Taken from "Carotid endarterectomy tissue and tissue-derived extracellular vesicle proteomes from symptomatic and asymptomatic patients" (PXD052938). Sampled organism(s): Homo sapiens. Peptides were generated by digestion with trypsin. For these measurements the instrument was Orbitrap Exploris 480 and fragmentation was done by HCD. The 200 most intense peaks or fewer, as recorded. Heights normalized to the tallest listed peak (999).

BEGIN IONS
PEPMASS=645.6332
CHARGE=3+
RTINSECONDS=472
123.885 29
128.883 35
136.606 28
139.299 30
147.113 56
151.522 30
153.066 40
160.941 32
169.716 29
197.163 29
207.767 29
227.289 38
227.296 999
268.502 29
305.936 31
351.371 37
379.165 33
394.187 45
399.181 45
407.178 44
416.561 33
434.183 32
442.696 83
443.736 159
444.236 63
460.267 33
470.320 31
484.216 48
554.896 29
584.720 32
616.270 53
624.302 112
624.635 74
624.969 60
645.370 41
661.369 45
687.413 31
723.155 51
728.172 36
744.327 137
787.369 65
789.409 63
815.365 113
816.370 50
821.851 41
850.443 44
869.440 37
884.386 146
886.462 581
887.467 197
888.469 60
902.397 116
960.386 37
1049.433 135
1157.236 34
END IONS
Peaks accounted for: y1 = 147.113, y7 = 789.409, y8 = 886.462, y8²⁺ = 443.736, b5 = 616.270, b6 = 744.327, b7 = 815.365, b8 = 902.397, b9 = 1049.433, y8-NH3 = 869.440, b4-NH3 = 484.216, b7-H2O²⁺ = 399.181, b8-H2O = 884.386, b8-H2O²⁺ = 442.696, a7 = 787.369, precursor-CH4SO³⁺ = 624.302, y8²⁺ iso1 = 444.236, precursor-CH4SO³⁺ iso1 = 624.635, precursor-CH4SO³⁺ iso2 = 624.969, b7 iso1 = 816.370, y8 iso1 = 887.467, y8 iso2 = 888.469
Putative peptide: ERNTDQASM(ox)PENTVAQK, 0.90
Elemental formula: C76H127N25O32S; Theoretical neutral mass: 1933.8800 Da; Error: -1.1 ppm; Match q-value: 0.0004; Source protein: Myosin-10 (MYH10, P35580); Protein positions: 364-380; Species: Homo sapiens; Observed mass: 1933.878 Da